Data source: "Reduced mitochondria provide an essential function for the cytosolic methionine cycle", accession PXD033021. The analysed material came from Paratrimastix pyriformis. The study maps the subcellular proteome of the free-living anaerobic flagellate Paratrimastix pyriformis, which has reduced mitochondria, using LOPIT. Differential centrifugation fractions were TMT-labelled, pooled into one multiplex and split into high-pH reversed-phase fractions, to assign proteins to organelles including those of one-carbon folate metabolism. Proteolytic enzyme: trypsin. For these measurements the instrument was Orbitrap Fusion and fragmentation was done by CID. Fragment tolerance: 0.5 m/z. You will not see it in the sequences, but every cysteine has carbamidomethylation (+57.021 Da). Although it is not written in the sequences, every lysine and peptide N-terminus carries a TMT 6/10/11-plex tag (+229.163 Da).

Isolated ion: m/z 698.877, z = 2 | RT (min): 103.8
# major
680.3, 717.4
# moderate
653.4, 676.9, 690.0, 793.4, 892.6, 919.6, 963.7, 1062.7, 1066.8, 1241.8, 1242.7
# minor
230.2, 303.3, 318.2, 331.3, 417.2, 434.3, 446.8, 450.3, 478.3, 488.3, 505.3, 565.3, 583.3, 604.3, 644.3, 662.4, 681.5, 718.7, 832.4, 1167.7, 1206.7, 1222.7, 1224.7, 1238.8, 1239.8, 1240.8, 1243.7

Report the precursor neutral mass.
A neutral mass of 1395.739 Da follows from (m/z − 1.00728) × 2.

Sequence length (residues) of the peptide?
Number of residues: 10.

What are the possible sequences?
TFSDLVAVCR
Certainty: almost certain

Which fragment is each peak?
* 680.3 = b4
* 717.4 = y6
* 963.7 = b7
* 690.0 = precursor-H2O++
* 1066.8 = y9
* 892.6 = b6
* 793.4 = b5
* 1062.7 = b8
* 919.6 = y8
* 331.3 = b1
* 318.2 = y2-NH3
* 505.3 = y4
* 832.4 = y7
* 604.3 = y5
* 1222.7 = b9
* 478.3 = b2
* 565.3 = b3
* 681.5 = b4 iso1
* 434.3 = y3
* 303.3 = a1
* 488.3 = y4-NH3
* 417.2 = y3-NH3
* 662.4 = b4-H2O
* 450.3 = a2